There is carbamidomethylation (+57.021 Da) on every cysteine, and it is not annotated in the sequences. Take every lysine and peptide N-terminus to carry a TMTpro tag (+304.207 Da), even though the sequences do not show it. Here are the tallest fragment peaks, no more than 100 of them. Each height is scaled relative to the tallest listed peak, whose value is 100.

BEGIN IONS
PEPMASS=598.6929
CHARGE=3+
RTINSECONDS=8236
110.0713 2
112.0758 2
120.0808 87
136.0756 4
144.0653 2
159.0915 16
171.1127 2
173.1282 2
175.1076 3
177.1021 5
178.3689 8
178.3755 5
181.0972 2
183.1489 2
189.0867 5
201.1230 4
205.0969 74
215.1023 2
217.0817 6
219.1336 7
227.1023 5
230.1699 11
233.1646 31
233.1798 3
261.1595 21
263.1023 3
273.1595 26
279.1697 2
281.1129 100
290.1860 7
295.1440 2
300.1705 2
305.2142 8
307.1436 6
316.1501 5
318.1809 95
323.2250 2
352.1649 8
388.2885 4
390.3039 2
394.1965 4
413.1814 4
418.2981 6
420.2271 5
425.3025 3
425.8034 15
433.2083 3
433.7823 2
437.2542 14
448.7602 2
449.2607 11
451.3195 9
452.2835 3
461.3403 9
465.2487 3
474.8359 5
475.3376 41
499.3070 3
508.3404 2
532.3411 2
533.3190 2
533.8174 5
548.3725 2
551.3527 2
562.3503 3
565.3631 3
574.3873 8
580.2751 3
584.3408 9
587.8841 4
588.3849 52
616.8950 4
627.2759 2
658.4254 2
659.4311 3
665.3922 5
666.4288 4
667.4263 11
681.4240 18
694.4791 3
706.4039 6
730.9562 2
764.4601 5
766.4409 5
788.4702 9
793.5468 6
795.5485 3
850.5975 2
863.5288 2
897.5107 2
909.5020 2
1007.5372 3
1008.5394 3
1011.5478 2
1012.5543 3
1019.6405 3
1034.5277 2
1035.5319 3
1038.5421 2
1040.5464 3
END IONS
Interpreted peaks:
588.38  b5 2+
475.34  b3 2+
681.42  b6 2+
159.09  imm(W)
425.80  b2 2+
788.47  b8 2+
305.21  cleaved tag
219.13  y2
418.30  b1
316.15  y3-H2O
201.12  y2-H2O
730.96  b7 2+
390.30  a1
850.60  b2
First choice: LKVPEWVDTV (confident)
PTMs: only the fixed ones
Taxon: Mus musculus
Order not shown by the fragments: P4-E5, T9-V10

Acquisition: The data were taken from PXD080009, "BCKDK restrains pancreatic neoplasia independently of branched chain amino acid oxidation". The specimen is from Mus musculus. Conditions of this sample: material: pancreas tissue; extract: phosphopeptide enrichment (Fe-NTA). Digestion of the proteins employed trypsin. The peptide ions were fragmented by HCD; the mass spectrometer was Orbitrap Fusion Lumos.